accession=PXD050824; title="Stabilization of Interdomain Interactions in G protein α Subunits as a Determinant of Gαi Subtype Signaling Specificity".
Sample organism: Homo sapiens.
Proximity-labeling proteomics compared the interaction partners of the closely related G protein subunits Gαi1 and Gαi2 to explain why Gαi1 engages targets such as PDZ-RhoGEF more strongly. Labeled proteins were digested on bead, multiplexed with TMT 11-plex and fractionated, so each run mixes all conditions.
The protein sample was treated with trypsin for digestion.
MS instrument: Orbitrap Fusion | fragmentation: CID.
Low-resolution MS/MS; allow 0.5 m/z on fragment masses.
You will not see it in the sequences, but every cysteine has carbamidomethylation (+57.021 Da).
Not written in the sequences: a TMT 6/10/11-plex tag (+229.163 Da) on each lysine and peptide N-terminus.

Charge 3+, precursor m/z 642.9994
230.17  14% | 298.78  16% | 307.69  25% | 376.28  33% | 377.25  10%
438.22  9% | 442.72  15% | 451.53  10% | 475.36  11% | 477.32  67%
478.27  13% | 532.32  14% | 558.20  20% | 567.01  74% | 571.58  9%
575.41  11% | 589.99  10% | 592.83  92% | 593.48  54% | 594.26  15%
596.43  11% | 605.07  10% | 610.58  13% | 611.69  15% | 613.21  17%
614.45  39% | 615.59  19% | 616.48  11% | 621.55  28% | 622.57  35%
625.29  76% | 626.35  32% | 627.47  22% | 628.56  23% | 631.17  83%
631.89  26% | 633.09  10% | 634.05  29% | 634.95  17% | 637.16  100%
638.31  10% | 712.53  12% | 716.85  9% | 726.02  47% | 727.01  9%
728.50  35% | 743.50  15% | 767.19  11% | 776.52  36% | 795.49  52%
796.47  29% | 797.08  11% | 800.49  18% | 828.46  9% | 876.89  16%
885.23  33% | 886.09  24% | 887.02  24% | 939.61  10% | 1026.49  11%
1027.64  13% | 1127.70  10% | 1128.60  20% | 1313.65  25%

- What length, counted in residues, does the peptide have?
  14 residues.

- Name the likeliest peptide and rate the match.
  * SYLSDSGSTGEHTK - high, 99%

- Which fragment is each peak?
    307.69 y_3++
  376.28 y_1
  377.25 y_1 13C
  451.53 y_6++
  477.32 y_2
  478.27 y_2 13C
  567.01 y_9++
  575.41 b_3-H2O
  592.83 b_10++
  596.43 y_3-H2O
  614.45 y_3
  615.59 y_3 13C
  637.16 parent-H2O+++
  716.85 b_12-H2O++
  726.02 b_12++
  743.50 y_4
  776.52 b_13++
  795.49 b_5
  796.47 b_5 13C
  797.08 y_13-H2O++
  800.49 y_5
  939.61 b_7
  1026.49 b_8
  1127.70 b_9
  1313.65 b_11

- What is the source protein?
  Amino acid transporter heavy chain SLC3A2 (SLC3A2, P08195), residues 403 to 416.